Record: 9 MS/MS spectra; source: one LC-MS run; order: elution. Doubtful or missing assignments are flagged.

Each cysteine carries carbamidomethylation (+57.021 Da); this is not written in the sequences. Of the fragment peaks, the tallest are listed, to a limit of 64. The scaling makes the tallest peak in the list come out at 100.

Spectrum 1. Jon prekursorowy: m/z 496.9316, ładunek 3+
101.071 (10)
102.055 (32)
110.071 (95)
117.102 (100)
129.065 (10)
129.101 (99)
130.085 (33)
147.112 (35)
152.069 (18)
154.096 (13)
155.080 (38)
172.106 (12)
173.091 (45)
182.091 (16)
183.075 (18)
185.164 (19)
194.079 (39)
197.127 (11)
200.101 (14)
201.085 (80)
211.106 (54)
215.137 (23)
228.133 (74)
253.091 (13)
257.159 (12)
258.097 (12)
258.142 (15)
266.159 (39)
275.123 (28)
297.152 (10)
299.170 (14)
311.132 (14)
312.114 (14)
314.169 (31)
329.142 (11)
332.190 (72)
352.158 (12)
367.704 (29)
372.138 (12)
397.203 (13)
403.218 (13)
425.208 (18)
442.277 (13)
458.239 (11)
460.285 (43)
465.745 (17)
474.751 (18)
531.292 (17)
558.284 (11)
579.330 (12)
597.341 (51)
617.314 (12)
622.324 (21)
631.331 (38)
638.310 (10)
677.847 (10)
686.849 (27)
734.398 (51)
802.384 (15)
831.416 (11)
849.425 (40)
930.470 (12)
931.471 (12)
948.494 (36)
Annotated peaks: 147.112 is y1 +K, 332.190 is y3 +GQ, 460.285 is y4 +K, 597.341 is y5 +H, 734.398 is y6 +H, 367.704 is y6++, 849.425 is y7 +D, 948.494 is y8 +V, 474.751 is y8++, 531.292 is y9++ +I, 631.331 is y11++ +AE, 228.133 is b2 +VQ, 299.170 is b3 +A, 129.101 is y1-H2O, 130.085 is y1-NH3, 257.159 is y2-H2O, 258.142 is y2-NH3, 442.277 is y4-H2O, 831.416 is y7-H2O, 931.471 is y8-NH3, 465.745 is y8-H2O++, 622.324 is y11-H2O++, 686.849 is y12-NH3++, 211.106 is b2-NH3, 172.106 is int(QA-CO), 173.091 is int(AE-CO), 183.075 is int(AE-H2O), 200.101 is int(QA), 201.085 is int(AE), 253.091 is int(DH), 266.159 is int(HK), 275.123 is int(HH), 311.132 is int(QAE-H2O), 314.169 is int(AEI), 329.142 is int(QAE), 352.158 is int(VDH), 403.218 is int(HHK), 101.071 is imm Q, 102.055 is imm E, 110.071 is imm H
Candidates:
1. VQAEIVDHHKGQK (prob. 0.99)
Calculated mass: 1487.7845 Da
Intensity explained: 74%
Measured neutral mass: 1487.773 Da

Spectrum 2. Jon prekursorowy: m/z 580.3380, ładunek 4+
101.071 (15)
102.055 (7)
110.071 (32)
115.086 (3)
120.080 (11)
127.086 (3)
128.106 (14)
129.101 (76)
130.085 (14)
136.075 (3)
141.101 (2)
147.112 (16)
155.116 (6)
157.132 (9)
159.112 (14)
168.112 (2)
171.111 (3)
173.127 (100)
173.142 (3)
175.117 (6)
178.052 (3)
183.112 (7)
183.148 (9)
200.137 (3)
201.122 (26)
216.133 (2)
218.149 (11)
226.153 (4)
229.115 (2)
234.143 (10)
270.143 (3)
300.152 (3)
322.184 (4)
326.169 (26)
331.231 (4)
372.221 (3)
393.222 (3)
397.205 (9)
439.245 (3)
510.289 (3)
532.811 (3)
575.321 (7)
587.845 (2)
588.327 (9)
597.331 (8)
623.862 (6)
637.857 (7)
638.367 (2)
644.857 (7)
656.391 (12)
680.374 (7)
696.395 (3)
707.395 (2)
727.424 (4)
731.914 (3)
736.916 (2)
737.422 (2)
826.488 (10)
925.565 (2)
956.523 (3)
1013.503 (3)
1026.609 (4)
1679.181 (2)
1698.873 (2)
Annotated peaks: 147.112 is y1 +K, 218.149 is y2 +A, 331.231 is y3 +I, 656.391 is y6 +PID, 727.424 is y7 +A, 826.488 is y8 +V, 925.565 is y9 +V, 1026.609 is y10 +T, 201.122 is b2 +TV, 129.101 is y1-H2O, 130.085 is y1-NH3, 200.137 is y2-H2O, 623.862 is y12-H2O++, 183.112 is b2-H2O, 270.143 is b3-H2O, 637.857 is b13-H2O++, 173.127 is a2, 171.111 is int(VA), 226.153 is int(PK), 229.115 is int(ID), 300.152 is int(DIA), 326.169 is int(PID), 372.221 is int(SVKG), 397.205 is int(APID), 510.289 is int(PIDIA), 110.071 is imm H
Candidates:
1. TVSVKGPKGSLTHTVVAPIDIAK (prob. 0.90)
Calculated mass: 2317.3369 Da
Intensity explained: 66%
Measured neutral mass: 2317.323 Da

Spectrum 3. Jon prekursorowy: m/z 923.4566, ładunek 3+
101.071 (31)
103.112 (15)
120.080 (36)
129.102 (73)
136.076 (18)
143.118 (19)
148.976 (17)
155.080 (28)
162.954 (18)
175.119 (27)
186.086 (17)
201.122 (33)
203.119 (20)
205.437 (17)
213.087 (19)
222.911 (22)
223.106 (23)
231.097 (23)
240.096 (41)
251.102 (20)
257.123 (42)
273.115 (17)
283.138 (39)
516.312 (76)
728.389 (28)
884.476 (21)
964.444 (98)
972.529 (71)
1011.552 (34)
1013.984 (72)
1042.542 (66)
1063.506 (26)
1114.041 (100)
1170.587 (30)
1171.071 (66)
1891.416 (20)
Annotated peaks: 516.312 is y4, 728.389 is y6 +PD, 884.476 is y8 +GV, 1042.542 is y10 +AS, 964.444 is y18++, 1013.984 is y19++ +V, 1063.506 is y20++ +V, 1114.041 is y21++ +T, 1170.587 is y22++ +L, 273.115 is y2-NH3, 155.080 is b2-H2O, 283.138 is b3-H2O, 201.122 is int(TV), 213.087 is int(PD), 257.123 is int(QQ), 101.071 is imm Q
Candidates:
1. ATQQLTVVSGERDEPDASGVPDLLRD (prob. 0.90)
Calculated mass: 2767.3624 Da
Intensity explained: 55%
Measured neutral mass: 2767.348 Da

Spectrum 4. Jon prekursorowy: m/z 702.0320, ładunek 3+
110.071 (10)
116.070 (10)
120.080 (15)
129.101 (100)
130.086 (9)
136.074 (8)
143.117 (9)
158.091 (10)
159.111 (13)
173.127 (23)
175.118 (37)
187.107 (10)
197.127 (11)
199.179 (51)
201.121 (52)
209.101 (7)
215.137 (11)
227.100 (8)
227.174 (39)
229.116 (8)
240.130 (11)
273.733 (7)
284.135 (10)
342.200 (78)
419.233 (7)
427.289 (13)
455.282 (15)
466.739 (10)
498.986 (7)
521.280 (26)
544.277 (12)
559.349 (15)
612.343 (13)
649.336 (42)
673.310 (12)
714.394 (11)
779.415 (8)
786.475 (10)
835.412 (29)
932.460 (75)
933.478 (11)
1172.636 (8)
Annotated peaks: 175.118 is y1 +R, 521.280 is y4 +QFA, 649.336 is y5 +Q, 835.412 is y6 +W, 932.460 is y7 +P, 466.739 is y7++, 187.107 is b2 +VS, 158.091 is y1-NH3, 159.111 is a2, 120.080 is imm F
Candidates:
1. VSLSLKATQEDPWQQFAR (prob. 0.90)
Calculated mass: 2103.0749 Da
Intensity explained: 31%
Measured neutral mass: 2103.074 Da

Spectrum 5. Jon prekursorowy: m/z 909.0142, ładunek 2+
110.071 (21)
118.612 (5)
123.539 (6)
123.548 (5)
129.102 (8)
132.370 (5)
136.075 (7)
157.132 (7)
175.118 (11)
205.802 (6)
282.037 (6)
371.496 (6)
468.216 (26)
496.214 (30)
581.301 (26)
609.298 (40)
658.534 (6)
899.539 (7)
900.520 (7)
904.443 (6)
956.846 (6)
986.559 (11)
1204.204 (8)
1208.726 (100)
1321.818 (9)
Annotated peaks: 1208.726 is y12, 1321.818 is y13 +L, 496.214 is b5, 609.298 is b6 +L, 468.216 is a5, 581.301 is a6, 110.071 is imm H
Candidates:
1. AATDHLPVLTALRVPATA (prob. 0.60)
Measured neutral mass: 1816.014 Da

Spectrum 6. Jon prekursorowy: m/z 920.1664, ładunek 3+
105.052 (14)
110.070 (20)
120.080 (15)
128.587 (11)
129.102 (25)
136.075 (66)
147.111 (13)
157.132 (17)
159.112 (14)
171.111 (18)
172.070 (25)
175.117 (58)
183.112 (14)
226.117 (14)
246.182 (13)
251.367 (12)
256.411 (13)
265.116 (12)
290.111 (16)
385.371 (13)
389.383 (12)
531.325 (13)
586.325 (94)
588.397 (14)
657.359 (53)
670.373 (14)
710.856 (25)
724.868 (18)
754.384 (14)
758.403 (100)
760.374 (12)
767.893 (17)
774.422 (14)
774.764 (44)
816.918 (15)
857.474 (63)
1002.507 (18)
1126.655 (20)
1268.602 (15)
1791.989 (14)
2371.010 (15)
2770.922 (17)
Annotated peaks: 175.117 is y1 +R, 586.325 is y6, 657.359 is y7 +A, 758.403 is y8 +T, 857.474 is y9 +V, 1126.655 is y12 +VAV, 710.856 is b14++, 816.918 is b16++ +LV, 157.132 is a2, 171.111 is int(VA), 226.117 is int(APG), 110.070 is imm H
Candidates:
1. ALVAQATTLHSPDDLVVAVVTAPGAVSR (prob. 0.90)
Calculated mass: 2757.5025 Da
Intensity explained: 49%
Measured neutral mass: 2757.477 Da

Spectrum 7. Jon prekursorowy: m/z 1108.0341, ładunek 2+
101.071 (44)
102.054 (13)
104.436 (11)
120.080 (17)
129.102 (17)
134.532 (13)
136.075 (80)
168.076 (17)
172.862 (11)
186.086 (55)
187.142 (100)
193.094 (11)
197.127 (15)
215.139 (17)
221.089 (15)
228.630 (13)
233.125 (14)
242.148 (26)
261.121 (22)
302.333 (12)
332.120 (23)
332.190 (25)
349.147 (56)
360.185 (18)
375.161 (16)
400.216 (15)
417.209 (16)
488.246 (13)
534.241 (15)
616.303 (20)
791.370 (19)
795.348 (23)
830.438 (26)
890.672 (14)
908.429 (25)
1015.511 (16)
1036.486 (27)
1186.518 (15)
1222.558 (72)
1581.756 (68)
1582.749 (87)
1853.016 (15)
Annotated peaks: 534.241 is y4, 795.348 is y6 +NF, 908.429 is y7 +L, 1036.486 is y8 +Q, 1222.558 is y9 +W, 1581.756 is y12 +PYV, 791.370 is y12++, 215.139 is b2 +TI, 400.216 is b4 +QG, 197.127 is b2-H2O, 616.303 is b6-H2O, 187.142 is a2, 186.086 is int(QG), 193.094 is int(GY-CO), 221.089 is int(GY), 233.125 is int(PY-CO), 242.148 is int(IQ), 261.121 is int(PY), 349.147 is int(QGY), 360.185 is int(PYV), 101.071 is imm Q, 120.080 is imm F, 136.075 is imm Y, 1582.749 is y12 M+1
Candidates:
1. TIQGYAPYVWQLNFNMNR (prob. 0.90)
Calculated mass: 2214.0680 Da
Intensity explained: 75%
Measured neutral mass: 2214.054 Da

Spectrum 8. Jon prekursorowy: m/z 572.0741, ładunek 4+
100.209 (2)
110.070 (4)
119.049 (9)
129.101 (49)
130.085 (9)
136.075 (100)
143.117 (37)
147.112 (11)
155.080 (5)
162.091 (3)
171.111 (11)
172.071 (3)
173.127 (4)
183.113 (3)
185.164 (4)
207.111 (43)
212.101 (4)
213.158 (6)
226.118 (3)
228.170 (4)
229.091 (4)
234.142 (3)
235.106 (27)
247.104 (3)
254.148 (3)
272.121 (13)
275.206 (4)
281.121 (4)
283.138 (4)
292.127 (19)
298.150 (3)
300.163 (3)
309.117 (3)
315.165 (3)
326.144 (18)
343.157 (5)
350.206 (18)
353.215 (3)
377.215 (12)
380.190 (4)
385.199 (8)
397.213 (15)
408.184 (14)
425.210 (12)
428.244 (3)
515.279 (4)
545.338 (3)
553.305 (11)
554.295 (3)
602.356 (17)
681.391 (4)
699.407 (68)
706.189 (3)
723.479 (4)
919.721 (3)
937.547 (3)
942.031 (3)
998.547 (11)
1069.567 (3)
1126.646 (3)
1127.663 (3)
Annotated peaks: 147.112 is y1 +K, 275.206 is y2 +K, 545.338 is y5 +GNV, 602.356 is y6 +G, 699.407 is y7 +P, 350.206 is y7++, 998.547 is y10 +DAI, 1126.646 is y11 +K, 235.106 is b2 +YA, 292.127 is b3 +G, 129.101 is y1-H2O, 130.085 is y1-NH3, 207.111 is a2, 143.117 is int(GI-CO), 155.080 is int(PG), 171.111 is int(GI), 172.071 is int(GN), 185.164 is int(VI-CO), 212.101 is int(PGG), 213.158 is int(VI), 228.170 is int(VK), 229.091 is int(GGN), 272.121 is int(GDV), 315.165 is int(KDA), 326.144 is int(PGGN), 343.157 is int(GIGD), 425.210 is int(PGGNV), 428.244 is int(KDAI), 553.305 is int(PGGNVK), 136.075 is imm Y
Candidates:
1. YAGIGDVIVATVKDAIPGGNVKK (prob. 0.90)
Calculated mass: 2284.2791 Da
Intensity explained: 79%
Measured neutral mass: 2284.267 Da

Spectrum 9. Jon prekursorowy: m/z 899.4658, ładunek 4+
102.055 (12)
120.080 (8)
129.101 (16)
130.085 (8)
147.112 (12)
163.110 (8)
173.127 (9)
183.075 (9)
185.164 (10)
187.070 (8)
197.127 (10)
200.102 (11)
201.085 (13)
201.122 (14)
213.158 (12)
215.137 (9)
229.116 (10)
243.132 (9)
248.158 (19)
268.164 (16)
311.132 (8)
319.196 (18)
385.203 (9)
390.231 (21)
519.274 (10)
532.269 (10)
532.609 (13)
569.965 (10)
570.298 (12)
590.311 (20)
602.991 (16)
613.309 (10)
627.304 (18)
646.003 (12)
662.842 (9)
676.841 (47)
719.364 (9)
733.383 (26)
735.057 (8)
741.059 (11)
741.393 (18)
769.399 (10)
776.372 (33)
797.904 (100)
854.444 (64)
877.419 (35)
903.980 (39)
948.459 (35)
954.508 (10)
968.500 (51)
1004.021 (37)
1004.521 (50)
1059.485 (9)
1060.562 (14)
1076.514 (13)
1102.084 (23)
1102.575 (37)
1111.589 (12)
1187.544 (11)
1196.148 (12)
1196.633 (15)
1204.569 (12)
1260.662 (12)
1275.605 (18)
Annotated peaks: 147.112 is y1 +K, 248.158 is y2 +T, 319.196 is y3 +A, 390.231 is y4 +A, 519.274 is y5 +E, 590.311 is y6 +A, 776.372 is y8 +GE, 877.419 is y9 +T, 948.459 is y10 +A, 1076.514 is y11 +Q, 1204.569 is y12 +Q, 1275.605 is y13 +A, 769.399 is b7, 385.203 is b7++, 627.304 is b12++, 676.841 is b13++ +V, 733.383 is b14++ +I, 797.904 is b15++ +E, 532.269 is b15+++, 854.444 is b16++ +L, 569.965 is b16+++, 903.980 is b17++ +V, 602.991 is b17+++, 968.500 is b18++ +E, 646.003 is b18+++, 1004.021 is b19++ +A, 1060.562 is b20++ +L, 741.059 is b21+++ +T, 129.101 is y1-H2O, 130.085 is y1-NH3, 1059.485 is y11-NH3, 1187.544 is y12-NH3, 1102.084 is b21-H2O++, 1102.575 is b21-NH3++, 173.127 is int(TV-CO), 183.075 is int(EA-H2O), 185.164 is int(VI-CO), 187.070 is int(GE), 197.127 is int(LT-H2O), 200.102 is int(AQ), 201.085 is int(EA), 201.122 is int(TV), 213.158 is int(VI), 215.137 is int(LT), 229.116 is int(VE), 243.132 is int(IE), 102.055 is imm E, 570.298 is b16+++ M+1, 741.393 is b21+++ M+1, 1004.521 is b19++ M+1
Candidates:
1. IGNRRGDNAPMAVIELVEALTVAQQATGEAEAATK (prob. 0.99)
Calculated mass: 3593.8472 Da
Intensity explained: 87%
Measured neutral mass: 3593.834 Da

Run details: The biological source of the sample is Streptomyces coelicolor A3(2). Conditions of this sample: strain: A3(2); material: 70S ribosome fraction; genotype: wild type; treatment: untreated. Digestion enzyme: trypsin. Acquisition details: instrument Q Exactive, fragmentation HCD.